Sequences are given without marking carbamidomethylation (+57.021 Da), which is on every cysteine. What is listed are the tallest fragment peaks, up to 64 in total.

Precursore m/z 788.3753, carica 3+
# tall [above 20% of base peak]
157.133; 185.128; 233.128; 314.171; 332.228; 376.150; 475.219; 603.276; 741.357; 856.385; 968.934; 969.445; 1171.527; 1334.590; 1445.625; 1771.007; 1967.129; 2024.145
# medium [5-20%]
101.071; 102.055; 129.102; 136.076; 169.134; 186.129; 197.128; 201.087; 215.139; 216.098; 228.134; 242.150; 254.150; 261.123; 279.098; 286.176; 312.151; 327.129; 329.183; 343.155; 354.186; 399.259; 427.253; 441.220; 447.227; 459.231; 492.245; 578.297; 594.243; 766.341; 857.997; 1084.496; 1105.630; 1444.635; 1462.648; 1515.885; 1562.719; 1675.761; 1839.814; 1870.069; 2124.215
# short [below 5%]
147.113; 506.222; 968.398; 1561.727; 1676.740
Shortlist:
1. LAEIPYDVQYSDIDYMDGKK, 99%
Calculated monoisotopic mass: 2362.1039 Da | Precursor mass error: +0.1 ppm | Intensity explained: 70% | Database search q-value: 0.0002 | Neutral mass: 2362.104 Da
Marked peaks: 101.071: Imm-Q; 102.055: Imm-E; 129.102: y1-H2O+; 136.076: Imm-Y; 147.113: y1+; 157.133: a2+; 185.128: b2+; 201.087: int. AE; 228.134: int. VQ; 233.128: int. PY-CO; 261.123: int. PY; 279.098: int. YD; 286.176: a3+; 314.171: b3+; 332.228: y3+; 376.150: int. PYD; 399.259: a4+; 427.253: b4+; 475.219: int. PYDV; 506.222: int. YDVQ; 578.297: y5+; 603.276: int. PYDVQ; 741.357: y6+; 766.341: int. PYDVQY; 856.385: y7+; 968.934: y16++; 1084.496: y9+; 1171.527: y10+; 1334.590: y11+; 1444.635: y12-H2O+; 1445.625: y12-NH3+; 1462.648: y12+; 1561.727: y13+; 1562.719: y13+ 13C; 1676.740: y14+; 1839.814: y15+

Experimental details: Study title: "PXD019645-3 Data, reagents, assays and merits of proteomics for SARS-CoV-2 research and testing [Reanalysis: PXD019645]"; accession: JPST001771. Sample details: material: cells. Proteolytic enzyme: trypsin. Measurements were performed with Orbitrap Fusion Lumos as the instrument.